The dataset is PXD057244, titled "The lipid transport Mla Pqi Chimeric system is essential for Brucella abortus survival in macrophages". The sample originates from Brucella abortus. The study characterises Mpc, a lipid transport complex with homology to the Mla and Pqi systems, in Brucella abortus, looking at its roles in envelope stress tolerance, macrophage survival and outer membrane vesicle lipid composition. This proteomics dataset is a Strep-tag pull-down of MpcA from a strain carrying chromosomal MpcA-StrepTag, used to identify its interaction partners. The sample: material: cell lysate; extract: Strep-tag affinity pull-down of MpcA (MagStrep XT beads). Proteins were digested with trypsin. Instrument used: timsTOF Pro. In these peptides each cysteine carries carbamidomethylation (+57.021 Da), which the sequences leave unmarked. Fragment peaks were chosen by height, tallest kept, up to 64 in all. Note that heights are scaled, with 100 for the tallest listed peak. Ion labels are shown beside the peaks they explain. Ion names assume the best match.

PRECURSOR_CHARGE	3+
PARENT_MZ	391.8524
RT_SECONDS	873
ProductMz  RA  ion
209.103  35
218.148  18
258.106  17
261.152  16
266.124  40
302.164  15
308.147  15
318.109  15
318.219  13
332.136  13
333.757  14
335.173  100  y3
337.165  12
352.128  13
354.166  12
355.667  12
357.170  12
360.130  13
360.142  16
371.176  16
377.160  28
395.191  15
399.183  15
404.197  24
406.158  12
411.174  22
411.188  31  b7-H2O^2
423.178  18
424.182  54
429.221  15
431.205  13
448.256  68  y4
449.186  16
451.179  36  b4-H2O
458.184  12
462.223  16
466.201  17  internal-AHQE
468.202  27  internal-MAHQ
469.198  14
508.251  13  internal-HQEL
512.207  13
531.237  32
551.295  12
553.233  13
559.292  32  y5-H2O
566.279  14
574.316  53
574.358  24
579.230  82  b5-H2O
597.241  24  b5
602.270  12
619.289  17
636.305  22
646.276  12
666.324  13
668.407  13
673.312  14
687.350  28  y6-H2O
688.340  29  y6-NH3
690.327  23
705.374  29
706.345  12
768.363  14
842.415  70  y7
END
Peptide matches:
#1 EMAHQELGMK 90%
Molecular formula: C48H80N14O16S2
Monoisotopic mass: 1172.5318 Da
Bonds covered: 4 of 9
Protein's organism: Brucella abortus
Precursor neutral mass: 1172.535 Da
Residues whose order the peaks leave open: E1-A3, H4-Q5, G8-K10